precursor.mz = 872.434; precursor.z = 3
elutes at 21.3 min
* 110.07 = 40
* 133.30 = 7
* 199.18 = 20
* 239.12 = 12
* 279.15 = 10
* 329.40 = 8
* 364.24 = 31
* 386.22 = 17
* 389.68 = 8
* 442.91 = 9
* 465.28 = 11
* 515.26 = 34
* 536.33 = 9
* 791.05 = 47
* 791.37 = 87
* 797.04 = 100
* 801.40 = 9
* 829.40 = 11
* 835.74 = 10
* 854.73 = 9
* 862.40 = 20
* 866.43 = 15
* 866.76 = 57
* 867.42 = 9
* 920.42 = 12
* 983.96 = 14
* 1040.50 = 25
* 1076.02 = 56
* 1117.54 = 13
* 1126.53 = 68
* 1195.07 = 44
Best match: IIHTALQDESRISTFSEGDEPNR - 0.90
Elemental formula: C110H175N33O41
Calculated monoisotopic mass: 2614.2623 Da
Share of listed intensity explained: 71%
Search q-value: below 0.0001
Precursor neutral mass: 2614.280 Da
Assigned peaks: 386.22 (y3) | 515.26 (y4) | 862.40 (y15^2) | 983.96 (y17^2) | 1040.50 (y18^2) | 1076.02 (y19^2) | 1126.53 (y20^2) | 1195.07 (y21^2) | 797.04 (y21^3) | 364.24 (b3) | 465.28 (b4) | 536.33 (b5) | 1117.54 (y20-H2O^2) | 199.18 (a2) | 866.43 (precursor-H2O^3) | 866.76 (precursor-NH3^3) | 239.12 (internal-HT) | 110.07 (Imm-H)

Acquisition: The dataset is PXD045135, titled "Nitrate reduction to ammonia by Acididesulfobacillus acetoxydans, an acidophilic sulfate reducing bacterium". The sample analysed here came from Acididesulfobacillus acetoxydans. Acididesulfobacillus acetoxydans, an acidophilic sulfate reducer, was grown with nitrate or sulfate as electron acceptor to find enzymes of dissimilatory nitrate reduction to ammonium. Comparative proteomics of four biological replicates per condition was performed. Sample details: strain: DSM 29876; material: cells; medium: anoxic basal medium with glycerol and yeast extract; time: mid-exponential phase; treatment: sulfate as electron acceptor (20 mM sulfate). The digesting enzyme was trypsin. The peptide ions were fragmented by HCD; the mass spectrometer was Orbitrap Exploris 480.